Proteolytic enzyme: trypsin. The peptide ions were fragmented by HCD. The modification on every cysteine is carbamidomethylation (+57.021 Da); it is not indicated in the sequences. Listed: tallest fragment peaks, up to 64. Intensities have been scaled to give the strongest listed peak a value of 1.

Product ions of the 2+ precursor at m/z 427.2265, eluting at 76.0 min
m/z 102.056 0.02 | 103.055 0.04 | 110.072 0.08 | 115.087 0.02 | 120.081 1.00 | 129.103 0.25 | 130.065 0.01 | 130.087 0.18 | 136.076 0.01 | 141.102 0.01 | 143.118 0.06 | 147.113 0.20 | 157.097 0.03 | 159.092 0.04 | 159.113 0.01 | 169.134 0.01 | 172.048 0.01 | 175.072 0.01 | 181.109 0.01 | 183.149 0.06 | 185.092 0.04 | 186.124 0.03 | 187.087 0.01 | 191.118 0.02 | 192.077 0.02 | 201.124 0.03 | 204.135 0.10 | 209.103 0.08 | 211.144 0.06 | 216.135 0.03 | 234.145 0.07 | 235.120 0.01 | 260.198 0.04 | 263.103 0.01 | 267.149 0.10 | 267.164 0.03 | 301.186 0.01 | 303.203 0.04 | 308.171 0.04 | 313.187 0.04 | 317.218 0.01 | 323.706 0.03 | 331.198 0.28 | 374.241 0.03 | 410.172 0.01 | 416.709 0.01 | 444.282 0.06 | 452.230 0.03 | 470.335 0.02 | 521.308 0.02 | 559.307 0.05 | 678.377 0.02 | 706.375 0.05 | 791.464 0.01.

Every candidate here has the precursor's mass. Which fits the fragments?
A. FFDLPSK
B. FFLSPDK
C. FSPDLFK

FFDLPSK, candidate A. Matched b and y ion counts: 7 for A, 3 for B and 2 for C.

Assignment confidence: 0.99
Marked peaks: {"immonium F": 120.081, "y3+": 331.198, "y1-H2O+": 129.103, "y1+": 147.113, "y1-NH3+": 130.087, "a2+": 267.149, "y2+": 234.145, "internal-LP": 211.144, "y4+": 444.282, "internal-LP-CO": 183.149, "y6+": 706.375, "y5+": 559.307, "internal-PS": 185.092, "y3-H2O+": 313.187, "internal-PS-CO": 157.097, "y2-H2O+": 216.135, "b3+": 410.172, "internal-FD": 263.103}